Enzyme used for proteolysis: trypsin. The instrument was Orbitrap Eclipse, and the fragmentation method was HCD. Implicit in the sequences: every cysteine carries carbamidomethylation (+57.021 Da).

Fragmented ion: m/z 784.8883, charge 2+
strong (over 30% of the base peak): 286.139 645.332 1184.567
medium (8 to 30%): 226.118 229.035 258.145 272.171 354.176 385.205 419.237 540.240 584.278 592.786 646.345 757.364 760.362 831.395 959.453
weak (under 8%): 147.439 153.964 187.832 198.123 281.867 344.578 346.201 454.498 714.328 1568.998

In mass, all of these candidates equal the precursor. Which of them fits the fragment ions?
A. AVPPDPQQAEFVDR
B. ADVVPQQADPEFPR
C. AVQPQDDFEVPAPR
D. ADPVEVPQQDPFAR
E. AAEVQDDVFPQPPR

Selected: B, ADVVPQQADPEFPR.

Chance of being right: 0.99
Annotation:
272.171 → y2+ +PR
419.237 → y3+ +F
645.332 → y5+ +PE
760.362 → y6+ +D
831.395 → y7+ +A
959.453 → y8+ +Q
1184.567 → y10+ +PQ
592.786 → y10++
286.139 → b3+ +ADV
385.205 → b4+ +V
584.278 → y10-NH3++
258.145 → a3+
198.123 → PQ-CO internal
226.118 → PQ internal
354.176 → PQQ internal
540.240 → PQQAD internal